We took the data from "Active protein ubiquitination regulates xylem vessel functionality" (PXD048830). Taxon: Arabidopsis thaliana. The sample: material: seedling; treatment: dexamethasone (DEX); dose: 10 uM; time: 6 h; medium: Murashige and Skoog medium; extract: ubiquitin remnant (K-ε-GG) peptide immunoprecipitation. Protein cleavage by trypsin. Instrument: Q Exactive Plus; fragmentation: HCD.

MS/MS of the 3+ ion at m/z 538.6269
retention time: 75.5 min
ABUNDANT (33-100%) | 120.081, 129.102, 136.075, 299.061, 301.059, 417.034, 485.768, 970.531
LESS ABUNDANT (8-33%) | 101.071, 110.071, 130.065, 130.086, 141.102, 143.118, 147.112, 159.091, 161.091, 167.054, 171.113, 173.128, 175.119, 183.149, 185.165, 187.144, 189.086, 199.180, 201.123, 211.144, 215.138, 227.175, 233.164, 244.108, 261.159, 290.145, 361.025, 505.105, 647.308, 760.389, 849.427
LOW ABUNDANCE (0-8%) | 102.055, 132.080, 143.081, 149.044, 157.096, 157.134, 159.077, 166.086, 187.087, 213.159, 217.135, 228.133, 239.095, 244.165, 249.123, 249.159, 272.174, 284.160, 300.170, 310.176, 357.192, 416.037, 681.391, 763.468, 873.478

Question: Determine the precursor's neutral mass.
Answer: First m/z − 1.00728, then × 3: 1612.859 Da.

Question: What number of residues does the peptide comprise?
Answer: The peptide is 13 residues long.

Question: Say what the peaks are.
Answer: 159.091 is W immonium; 161.091 is a2; 175.119 is y1; 189.086 is b2; 284.160 is b3-H2O; 290.145 is y2; 485.768 is y7++; 647.308 is y4; 760.389 is y5; 873.478 is y6; 970.531 is y7

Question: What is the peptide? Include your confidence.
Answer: TSIWGVPLLK[+114.0429]DDR (99%)

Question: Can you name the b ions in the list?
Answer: b2.